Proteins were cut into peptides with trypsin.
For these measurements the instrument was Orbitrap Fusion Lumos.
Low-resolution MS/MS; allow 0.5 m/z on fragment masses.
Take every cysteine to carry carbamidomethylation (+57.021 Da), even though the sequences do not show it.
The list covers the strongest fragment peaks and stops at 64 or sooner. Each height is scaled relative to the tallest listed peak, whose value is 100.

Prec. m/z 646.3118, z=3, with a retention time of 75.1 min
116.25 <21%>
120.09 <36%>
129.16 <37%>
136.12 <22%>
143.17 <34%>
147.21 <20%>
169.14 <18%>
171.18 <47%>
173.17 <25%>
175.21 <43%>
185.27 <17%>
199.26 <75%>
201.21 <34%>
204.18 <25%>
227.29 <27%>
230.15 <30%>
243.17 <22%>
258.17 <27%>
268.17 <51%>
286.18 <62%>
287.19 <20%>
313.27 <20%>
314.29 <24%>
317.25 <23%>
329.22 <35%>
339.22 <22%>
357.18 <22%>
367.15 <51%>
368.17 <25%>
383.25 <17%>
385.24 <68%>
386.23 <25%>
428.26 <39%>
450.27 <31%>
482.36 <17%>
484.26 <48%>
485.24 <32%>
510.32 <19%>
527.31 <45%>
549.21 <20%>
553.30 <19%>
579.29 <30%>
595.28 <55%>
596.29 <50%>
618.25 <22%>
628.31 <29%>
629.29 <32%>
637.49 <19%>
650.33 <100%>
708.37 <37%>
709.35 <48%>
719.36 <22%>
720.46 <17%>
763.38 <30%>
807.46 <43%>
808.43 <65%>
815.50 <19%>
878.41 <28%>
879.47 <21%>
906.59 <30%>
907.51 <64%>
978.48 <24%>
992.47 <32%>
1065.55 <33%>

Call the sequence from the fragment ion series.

Since the precursor at m/z 646.3118 has charge 3+, its neutral mass is 1935.914 Da.

y ladder (C-terminus first), start = water + proton (19.018):
y1 147.21: +128.19 = K/Q
y? 450.27: +303.06 = maybe F + R, or M(+15.99) + R; order not shown
y? 579.29: +129.02 = E
y? 650.33: +71.04 = A
y? 763.38: +113.05 = L/I
y? 878.41: +115.03 = D
y? 992.47: +114.06 = N
Step from the last y ion to MH+: 944.45 = a stretch that the mass alone does not identify

b series (read from the N-terminus; start 1.007, a proton):
b2 199.26: +198.25 = maybe P + T, or V + V; order not shown
b3 314.29: +115.03 = D
b4 428.26: +113.97 = N
b5 527.31: +99.05 = V

Between the cleavages of b 527.31 and y 992.47, by the precursor mass: 418.15 = a stretch that the mass alone does not identify

Result: {198.25}DNV{418.15}NDLAE{303.06}(K/Q), incomplete where a mass is shown. L = Leu or Ile.

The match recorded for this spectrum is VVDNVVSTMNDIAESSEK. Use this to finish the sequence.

- VV: calculated 198.137, observed 198.25
- VSTM: calculated 418.189, observed 418.15
- SSE: calculated 303.107, observed 303.06
Calculated mass 1935.910 Da; observed 1935.914 Da.

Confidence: 0.99
Annotation: 147.21 y1, 450.27 y4, 579.29 y5, 650.33 y6, 763.38 y7, 878.41 y8, 992.47 y9, 199.26 b2, 314.29 b3, 428.26 b4, 527.31 b5, 129.16 y1-H2O, 258.17 y2-H2O, 553.30 y10-H2O(2+), 510.32 b5-NH3, 171.18 a2, 286.18 a3